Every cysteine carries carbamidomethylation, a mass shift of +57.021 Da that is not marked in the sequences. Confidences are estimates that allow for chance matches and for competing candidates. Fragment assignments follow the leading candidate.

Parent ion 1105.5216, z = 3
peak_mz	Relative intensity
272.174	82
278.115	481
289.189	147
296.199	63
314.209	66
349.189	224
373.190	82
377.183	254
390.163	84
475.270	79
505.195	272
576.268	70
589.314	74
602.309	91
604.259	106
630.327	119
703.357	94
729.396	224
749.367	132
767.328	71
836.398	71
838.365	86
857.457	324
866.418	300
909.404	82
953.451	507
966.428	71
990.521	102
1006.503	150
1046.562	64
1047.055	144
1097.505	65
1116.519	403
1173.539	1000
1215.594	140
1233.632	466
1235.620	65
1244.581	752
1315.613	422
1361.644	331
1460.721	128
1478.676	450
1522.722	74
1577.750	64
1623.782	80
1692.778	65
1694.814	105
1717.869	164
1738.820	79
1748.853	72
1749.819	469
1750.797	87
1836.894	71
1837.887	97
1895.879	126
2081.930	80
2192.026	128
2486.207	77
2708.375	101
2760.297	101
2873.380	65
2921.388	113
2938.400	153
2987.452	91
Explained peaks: y10 (1173.539), y11 (1244.581), y8 (953.451), b3 (278.115), b12 (1233.632), y13 (1478.676), y12 (1315.613), y9 (1116.519), y7 (866.418), internal PYED (505.195), b4 (377.183), a4 (349.189), y26 (2938.400), b10 (1006.503), y3 (289.189), b7 (749.367), internal PQFSGL (630.327), y26-NH3 (2921.388), b17 13C (1837.887), y6 (703.357), internal PQF (373.190), y18 (2081.930), y4 (475.270), y5 (589.314), internal PYEDVY (767.328), b17 (1836.894), b8 (836.398), y15 (1692.778), y14 (1577.750)
Peptide call: GGYVPQFSGLVQPYEDVYAAGYSYNNWAAK
Confidence in the match: 0.99
Precursor error: +2.2 ppm
Intensity explained: 63%
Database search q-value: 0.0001
Protein match: Pituitary homeobox 1 (PITX1, P78337)
Location: 158-187
Species: Homo sapiens
Precursor neutral mass: 3313.543 Da

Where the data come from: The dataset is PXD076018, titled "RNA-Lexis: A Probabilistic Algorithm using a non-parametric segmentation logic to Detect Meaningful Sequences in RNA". Source species: Homo sapiens. The sample was digested using trypsin. Mass spectrometer used: Orbitrap Exploris 480. Fragment m/z values are singly charged equivalents where a charge could be assigned, and as recorded otherwise.